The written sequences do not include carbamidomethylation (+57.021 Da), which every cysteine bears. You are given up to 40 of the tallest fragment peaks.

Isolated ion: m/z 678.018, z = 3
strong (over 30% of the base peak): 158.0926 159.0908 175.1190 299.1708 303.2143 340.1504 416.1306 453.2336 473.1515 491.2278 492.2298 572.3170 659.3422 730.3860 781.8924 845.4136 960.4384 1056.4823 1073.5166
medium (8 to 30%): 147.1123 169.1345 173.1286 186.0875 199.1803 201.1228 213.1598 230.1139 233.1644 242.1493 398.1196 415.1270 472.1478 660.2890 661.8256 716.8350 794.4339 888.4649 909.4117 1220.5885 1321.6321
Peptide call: QEVLLQTFLDDASPGDKR (confident)
PTMs: none
Elemental formula: C88H142N24O31
Bonds covered: 11 of 17
Cleavage: one end was not made by the enzyme
Order taken from the database: Q1-L4, L5-Q6, P14-D16
Matched peaks:
303.21	y2+
960.44	y9+
572.32	y5+
1056.48	y10-NH3+
730.39	y7+
1073.52	y10+
845.41	y8+
453.23	b4-NH3+
175.12	y1+
781.89	y14++
659.34	y6+
340.15	b3-NH3+
158.09	y1-NH3+
1321.63	y12+
242.15	int(LQ)
794.43	b7-H2O+
716.84	y13-NH3++
213.16	int(VL)
1220.59	y11+
230.11	a2+

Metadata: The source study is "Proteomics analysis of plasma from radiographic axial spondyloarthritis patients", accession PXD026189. Sampled organism(s): Homo sapiens. Conditions of this sample: material: depleted plasma; treatment: adalimumab; clinical group: axial spondyloarthritis, responder. Cleaved with trypsin. The instrument was Q Exactive HF.